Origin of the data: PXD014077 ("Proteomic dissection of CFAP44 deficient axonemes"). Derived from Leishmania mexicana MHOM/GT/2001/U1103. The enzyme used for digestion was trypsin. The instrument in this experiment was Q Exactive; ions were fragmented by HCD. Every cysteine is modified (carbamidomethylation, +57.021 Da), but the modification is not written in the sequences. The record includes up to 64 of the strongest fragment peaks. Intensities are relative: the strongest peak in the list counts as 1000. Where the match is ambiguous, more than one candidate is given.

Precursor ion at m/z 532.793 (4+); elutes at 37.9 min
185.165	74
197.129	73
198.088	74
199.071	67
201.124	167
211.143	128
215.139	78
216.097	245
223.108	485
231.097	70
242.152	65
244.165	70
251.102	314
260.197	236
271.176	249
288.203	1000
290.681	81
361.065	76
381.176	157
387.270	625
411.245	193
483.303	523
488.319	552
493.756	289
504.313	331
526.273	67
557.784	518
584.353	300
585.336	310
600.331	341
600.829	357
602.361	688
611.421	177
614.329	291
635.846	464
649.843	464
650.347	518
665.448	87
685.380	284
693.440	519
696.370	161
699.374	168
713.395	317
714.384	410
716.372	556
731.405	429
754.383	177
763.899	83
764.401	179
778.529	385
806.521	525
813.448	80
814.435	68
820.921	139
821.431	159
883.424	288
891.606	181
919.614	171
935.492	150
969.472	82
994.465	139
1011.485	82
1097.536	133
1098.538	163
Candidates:
1. SQLRTERDQLAVENTVLR - 99%
Modifications: none
Formula: C88H154N30O31
Backbone bonds with an ion: 10 of 17
Organism: Leishmania mexicana
Observed mass: 2127.143 Da
Order not fixed by the main ion series: S1-Q2, L3-D8, L17-R18
Ions assigned: 198.088 [b2-H2O], 199.071 [b2-NH3], 201.124 [int(TV)], 216.097 [b2], 231.097 [int(TE)], 271.176 [y2-NH3], 288.203 [y2], 387.270 [y3], 488.319 [y4], 493.756 [b8 2+], 557.784 [b9 2+], 584.353 [y5-H2O], 585.336 [y5-NH3], 602.361 [y5], 614.329 [b10 2+], 649.843 [b11 2+], 650.347 [b11 2+ iso1], 699.374 [b12 2+], 713.395 [y6-H2O], 714.384 [y6-NH3], 731.405 [y6], 763.899 [b13 2+], 813.448 [y7-NH3], 820.921 [b14 2+], 969.472 [b8-NH3], 1097.536 [b9-NH3], 1098.538 [b9-NH3 iso1]